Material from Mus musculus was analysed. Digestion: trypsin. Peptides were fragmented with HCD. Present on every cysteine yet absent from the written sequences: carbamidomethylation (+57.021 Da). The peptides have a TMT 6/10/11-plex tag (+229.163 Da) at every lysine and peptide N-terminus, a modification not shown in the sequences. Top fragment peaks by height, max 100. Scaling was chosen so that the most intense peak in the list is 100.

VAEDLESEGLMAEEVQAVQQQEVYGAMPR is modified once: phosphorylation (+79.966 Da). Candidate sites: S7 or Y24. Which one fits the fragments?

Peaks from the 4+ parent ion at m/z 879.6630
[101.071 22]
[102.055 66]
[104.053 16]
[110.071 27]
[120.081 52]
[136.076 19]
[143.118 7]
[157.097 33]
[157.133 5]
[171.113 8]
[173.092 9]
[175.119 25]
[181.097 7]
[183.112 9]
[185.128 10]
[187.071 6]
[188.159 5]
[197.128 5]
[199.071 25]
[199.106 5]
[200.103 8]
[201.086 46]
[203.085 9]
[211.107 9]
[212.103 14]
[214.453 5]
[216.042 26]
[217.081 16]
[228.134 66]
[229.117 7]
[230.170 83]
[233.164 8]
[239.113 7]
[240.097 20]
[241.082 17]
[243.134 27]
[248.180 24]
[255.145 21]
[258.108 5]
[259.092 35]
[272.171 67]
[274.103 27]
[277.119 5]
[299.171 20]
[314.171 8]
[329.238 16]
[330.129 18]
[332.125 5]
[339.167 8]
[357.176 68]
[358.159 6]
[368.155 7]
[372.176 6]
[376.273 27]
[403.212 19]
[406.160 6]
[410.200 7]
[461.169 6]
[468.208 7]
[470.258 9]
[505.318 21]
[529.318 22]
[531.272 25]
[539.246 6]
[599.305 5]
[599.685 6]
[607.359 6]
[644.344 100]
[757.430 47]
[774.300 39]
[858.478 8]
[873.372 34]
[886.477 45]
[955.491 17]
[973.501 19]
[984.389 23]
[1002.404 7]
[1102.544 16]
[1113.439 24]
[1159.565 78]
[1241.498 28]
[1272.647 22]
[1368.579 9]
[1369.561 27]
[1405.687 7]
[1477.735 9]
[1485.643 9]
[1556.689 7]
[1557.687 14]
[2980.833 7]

With the modification at Y24, the peptide reads VAEDLESEGLMAEEVQAVQQQEVY(+79.97)GAMPR. ion(s): y(6) at 774.300, y(7) at 873.372 and b(9) at 1159.565 | fits: Y24 | does not fit: S7.

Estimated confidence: high, 99%
Marked peaks: y(1) 175.119, y(2) 272.171, y(3) 403.212, y(5) 531.272, y(6) 774.300, y(7) 873.372, y(8) 1002.404, y(12) 1485.643, y(13) 1556.689, b(1) 329.238, b(3) 529.318, b(4) 644.344, b(5) 757.430, b(6) 886.477, b(7) 973.501, b(8) 1102.544, b(9) 1159.565, b(10) 1272.647, y(2)-NH3 255.145, y(4)-NH3²⁺ 229.117, y(9)-NH3 1113.439, y(10)-NH3 1241.498, y(11)-H2O 1368.579, y(11)-NH3 1369.561, b(7)-H2O 955.491, a(6) 858.478, internal-GL-CO 143.118, internal-GL 171.113, internal-AE-CO 173.092, internal-EG 187.071, internal-ES-H2O 199.071, internal-QA 200.103, internal-AE 201.086, internal-MA 203.085, internal-ES 217.081, internal-VQ 228.134, internal-QE-H2O 240.097, internal-EE-H2O 241.082, internal-LE 243.134, internal-QE 258.108, internal-EE 259.092, internal-SEG 274.103, internal-VQA 299.171, internal-AEE 330.129, internal-MAE 332.125, internal-EVQ-H2O 339.167, internal-EVQ 357.176, internal-EDL 358.159, internal-MAEE 461.169, imm(Q) 101.071, imm(E) 102.055, imm(M) 104.053, imm(Y) 136.076, imm(Y(ph)) 216.042, cleaved tag 230.170